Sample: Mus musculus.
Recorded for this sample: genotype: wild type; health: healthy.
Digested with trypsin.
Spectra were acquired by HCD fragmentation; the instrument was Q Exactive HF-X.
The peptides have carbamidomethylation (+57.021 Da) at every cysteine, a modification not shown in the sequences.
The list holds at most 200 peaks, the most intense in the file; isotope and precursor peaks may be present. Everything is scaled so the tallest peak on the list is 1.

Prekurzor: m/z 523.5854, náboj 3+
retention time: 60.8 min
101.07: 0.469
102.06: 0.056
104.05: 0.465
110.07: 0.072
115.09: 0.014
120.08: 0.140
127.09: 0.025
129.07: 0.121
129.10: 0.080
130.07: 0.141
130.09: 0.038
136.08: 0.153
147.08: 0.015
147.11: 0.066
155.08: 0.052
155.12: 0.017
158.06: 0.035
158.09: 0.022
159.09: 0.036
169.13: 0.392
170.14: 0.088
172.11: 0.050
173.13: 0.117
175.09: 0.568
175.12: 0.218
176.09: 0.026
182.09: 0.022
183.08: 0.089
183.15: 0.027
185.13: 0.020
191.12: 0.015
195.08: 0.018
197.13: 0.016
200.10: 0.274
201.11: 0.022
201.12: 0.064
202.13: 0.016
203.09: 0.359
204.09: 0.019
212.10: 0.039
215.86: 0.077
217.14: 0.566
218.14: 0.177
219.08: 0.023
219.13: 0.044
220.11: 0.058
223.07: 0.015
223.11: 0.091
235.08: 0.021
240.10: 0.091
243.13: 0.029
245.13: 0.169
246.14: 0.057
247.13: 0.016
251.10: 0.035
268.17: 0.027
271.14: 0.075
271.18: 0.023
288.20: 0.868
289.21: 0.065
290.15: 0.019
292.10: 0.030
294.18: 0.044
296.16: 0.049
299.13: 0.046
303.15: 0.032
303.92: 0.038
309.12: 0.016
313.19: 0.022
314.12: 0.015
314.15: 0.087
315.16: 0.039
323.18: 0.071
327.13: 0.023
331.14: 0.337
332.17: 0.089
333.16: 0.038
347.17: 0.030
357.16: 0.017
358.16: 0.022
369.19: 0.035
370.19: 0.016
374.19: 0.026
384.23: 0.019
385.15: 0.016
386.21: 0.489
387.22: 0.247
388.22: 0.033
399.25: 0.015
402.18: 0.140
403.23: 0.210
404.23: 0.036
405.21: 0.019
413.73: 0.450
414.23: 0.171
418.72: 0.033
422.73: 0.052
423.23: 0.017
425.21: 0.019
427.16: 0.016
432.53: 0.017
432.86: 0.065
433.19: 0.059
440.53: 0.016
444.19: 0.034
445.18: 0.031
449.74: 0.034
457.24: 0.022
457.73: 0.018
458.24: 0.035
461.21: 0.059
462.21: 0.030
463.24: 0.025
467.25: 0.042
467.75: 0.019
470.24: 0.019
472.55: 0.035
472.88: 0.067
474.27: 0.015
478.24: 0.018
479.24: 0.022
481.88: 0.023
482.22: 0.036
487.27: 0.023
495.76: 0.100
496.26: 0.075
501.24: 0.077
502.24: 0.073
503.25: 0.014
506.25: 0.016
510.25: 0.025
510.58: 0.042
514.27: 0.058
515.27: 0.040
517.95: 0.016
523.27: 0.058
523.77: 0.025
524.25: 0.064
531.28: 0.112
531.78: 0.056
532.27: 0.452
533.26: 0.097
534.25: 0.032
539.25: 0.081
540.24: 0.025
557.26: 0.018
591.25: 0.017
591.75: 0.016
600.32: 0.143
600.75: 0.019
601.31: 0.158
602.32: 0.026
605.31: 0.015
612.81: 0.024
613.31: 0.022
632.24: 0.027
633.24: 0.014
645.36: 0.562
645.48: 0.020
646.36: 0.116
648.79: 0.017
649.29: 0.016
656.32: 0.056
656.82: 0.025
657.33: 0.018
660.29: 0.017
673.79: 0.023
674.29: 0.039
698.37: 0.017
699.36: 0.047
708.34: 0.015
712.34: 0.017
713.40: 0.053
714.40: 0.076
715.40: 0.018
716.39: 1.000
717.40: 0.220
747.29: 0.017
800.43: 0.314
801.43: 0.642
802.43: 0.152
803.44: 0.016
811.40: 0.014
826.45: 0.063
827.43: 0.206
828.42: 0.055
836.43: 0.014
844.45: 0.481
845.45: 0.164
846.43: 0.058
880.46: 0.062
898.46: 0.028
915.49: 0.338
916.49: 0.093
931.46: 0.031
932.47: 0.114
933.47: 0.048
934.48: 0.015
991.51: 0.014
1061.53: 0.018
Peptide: EQSYAGPHELYFK
Certainty: 90%
PTMs: none
Theoretical neutral mass: 1567.7307 Da
Error: +2.3 ppm
Matched intensity: 10%
Protein: Bifunctional UDP-N-acetylglucosamine 2-epimerase/N-acetylmannosamine kinase (Gne, Q3UW64)
Organism: Mus musculus
Stretches of unproven order: E1-Q2, E9-L10
Annotation:
147.11,y1 +K
294.18,y2 +F
457.24,y3 +Y
699.36,y5 +EL
836.43,y6 +H
418.72,y6^2
467.25,y7^2 +P
495.76,y8^2 +G
1061.53,y9 +A
531.28,y9^2
612.81,y10^2 +Y
656.32,y11^2 +S
129.10,y1-18
130.09,y1-17
458.24,y7-18^2
240.10,b2-18
327.13,b3-18
102.06,a1
101.07,imm(Q)
110.07,imm(H)
120.08,imm(F)
136.08,imm(Y)
496.26,y8^2+i
531.78,y9^2+i
613.31,y10^2+i
656.82,y11^2+i
Further peaks fit a co-eluting peptide: MAQALEDLR/2 at m/z 523.77, with y1 175.12, b2 203.09, y2 288.20, b3 331.14, b4 402.18, y3 403.23, b5 515.27, y4 532.27, y5 645.36, y6 716.39, y7 844.45, y8 915.49